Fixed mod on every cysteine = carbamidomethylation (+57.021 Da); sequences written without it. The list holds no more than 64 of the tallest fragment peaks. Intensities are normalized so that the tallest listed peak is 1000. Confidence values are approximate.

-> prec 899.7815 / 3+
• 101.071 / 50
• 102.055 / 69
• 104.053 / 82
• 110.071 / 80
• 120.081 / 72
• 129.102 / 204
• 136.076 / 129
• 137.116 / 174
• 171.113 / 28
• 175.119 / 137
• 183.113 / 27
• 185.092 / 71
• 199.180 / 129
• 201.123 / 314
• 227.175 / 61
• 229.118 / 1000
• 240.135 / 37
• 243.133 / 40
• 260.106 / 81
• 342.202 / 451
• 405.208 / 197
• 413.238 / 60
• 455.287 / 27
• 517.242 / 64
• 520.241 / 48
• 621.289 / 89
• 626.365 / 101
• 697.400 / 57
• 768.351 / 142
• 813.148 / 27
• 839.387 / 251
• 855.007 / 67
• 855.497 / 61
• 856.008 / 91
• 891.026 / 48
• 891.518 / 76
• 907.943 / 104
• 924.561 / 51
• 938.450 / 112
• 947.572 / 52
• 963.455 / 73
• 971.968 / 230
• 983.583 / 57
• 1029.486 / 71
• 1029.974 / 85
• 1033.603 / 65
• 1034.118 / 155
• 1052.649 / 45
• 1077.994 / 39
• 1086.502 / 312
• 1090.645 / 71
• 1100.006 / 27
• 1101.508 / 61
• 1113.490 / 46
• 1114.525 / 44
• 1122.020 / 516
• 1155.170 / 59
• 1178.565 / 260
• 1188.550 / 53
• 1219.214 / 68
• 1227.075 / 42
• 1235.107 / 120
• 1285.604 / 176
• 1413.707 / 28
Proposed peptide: VEILANDQGNRTTPSYVAFTDTER [about even]; alternatively VEIIANDQGNRTTPSYVAFTDTER [about even]
Peak labels for the first candidate: 101.07 imm Q | 102.06 imm E | 120.08 imm F | 136.08 imm Y | 171.11 internal VA | 175.12 y1 | 185.09 internal PS | 199.18 internal IL-CO | 201.12 a2 | 227.18 internal IL | 229.12 b2 | 243.13 internal EI | 342.20 b3 | 405.21 y3 | 455.29 b4 | 520.24 y4 | 621.29 y5 | 768.35 y6 | 839.39 y7 | 907.94 y16(2+) | 938.45 y8 | 963.46 y17-NH3(2+) | 971.97 y17(2+) | 1029.49 y18(2+) | 1077.99 y19-NH3(2+) | 1086.50 y19(2+) | 1101.51 y9 | 1122.02 y20(2+) | 1178.57 y21(2+) | 1188.55 y10 | 1235.11 y22(2+) | 1285.60 y11

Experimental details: The sample under study is from Homo sapiens. The proteins underwent trypsin digestion. The spectra were recorded with HCD fragmentation.